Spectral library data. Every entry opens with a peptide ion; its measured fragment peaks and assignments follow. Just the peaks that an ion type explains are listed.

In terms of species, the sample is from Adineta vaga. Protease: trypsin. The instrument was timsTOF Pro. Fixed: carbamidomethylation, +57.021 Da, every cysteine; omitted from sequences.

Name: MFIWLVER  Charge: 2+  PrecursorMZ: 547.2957
  x 702.393 | rel 100 | label y5
  x 815.476 | rel 72 | label y6
  x 516.314 | rel 43 | label y4
  x 251.122 | rel 25 | label a2
  x 962.543 | rel 23 | label y7
  x 403.232 | rel 16 | label y3
  x 279.116 | rel 13 | label b2
  x 392.199 | rel 8 | label b3
  x 300.173 | rel 7 | label int IW
  x 685.367 | rel 5 | label y5-NH3
  x 578.279 | rel 4 | label b4
  x 447.240 | rel 4 | label int FIW
  x 287.136 | rel 2 | label y2-NH3
  x 304.162 | rel 2 | label y2
  x 550.285 | rel 2 | label a4
  x 386.203 | rel 2 | label y3-NH3
  x 364.204 | rel 2 | label a3
  x 399.242 | rel 1 | label int WLV
Probability correct: 99%

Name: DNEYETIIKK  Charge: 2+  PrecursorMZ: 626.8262
  x 731.468 | rel 100 | label y6
  x 894.525 | rel 87 | label y7
  x 1023.574 | rel 38 | label y8
  x 602.423 | rel 27 | label y5
  x 501.372 | rel 23 | label y4
  x 503.282 | rel 17 | label y8-H2O++
  x 617.821 | rel 17 | label prec-H2O++
  x 342.090 | rel 15 | label b3-NH3
  x 359.122 | rel 14 | label b3
  x 634.200 | rel 12 | label b5-NH3
  x 388.293 | rel 11 | label y3
  x 512.292 | rel 10 | label y8++
  x 713.454 | rel 9 | label y6-H2O
  x 847.342 | rel 9 | label b7-H2O
Probability correct: 99%

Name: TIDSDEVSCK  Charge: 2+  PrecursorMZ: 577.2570
  x 939.374 | rel 100 | label y8
  x 824.345 | rel 35 | label y7
  x 394.178 | rel 18 | label y3
  x 493.245 | rel 15 | label y4
  x 622.287 | rel 14 | label y5
  x 737.311 | rel 13 | label y6
  x 307.148 | rel 10 | label y2
  x 921.361 | rel 8 | label y8-H2O
  x 1052.460 | rel 5 | label y9
  x 922.351 | rel 5 | label y8-NH3
  x 806.326 | rel 4 | label y7-H2O
  x 215.137 | rel 3 | label b2
Probability correct: 99%

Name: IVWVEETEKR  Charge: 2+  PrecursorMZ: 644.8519
  x 791.391 | rel 100 | label y6
  x 890.457 | rel 76 | label y7
  x 1076.537 | rel 68 | label y8
  x 538.775 | rel 46 | label y8++
  x 662.347 | rel 33 | label y5
  x 530.263 | rel 23 | label y8-NH3++
  x 588.307 | rel 18 | label y9++
  x 399.241 | rel 16 | label b3
  x 533.304 | rel 11 | label y4
  x 286.154 | rel 10 | label int VW
  x 258.159 | rel 7 | label int VW-CO
  x 773.377 | rel 7 | label y6-H2O
  x 303.214 | rel 7 | label y2
  x 498.311 | rel 7 | label b4
  x 1059.502 | rel 5 | label y8-NH3
  x 415.200 | rel 4 | label int WVE
  x 432.255 | rel 4 | label y3
  x 1175.594 | rel 4 | label y9
  x 774.363 | rel 4 | label y6-NH3
  x 529.769 | rel 3 | label y8-H2O++
  x 396.203 | rel 3 | label y6++
  x 385.221 | rel 3 | label int VWV
  x 213.161 | rel 2 | label b2
  x 229.117 | rel 2 | label int VE
  x 544.242 | rel 1 | label int WVEE
Probability correct: 99%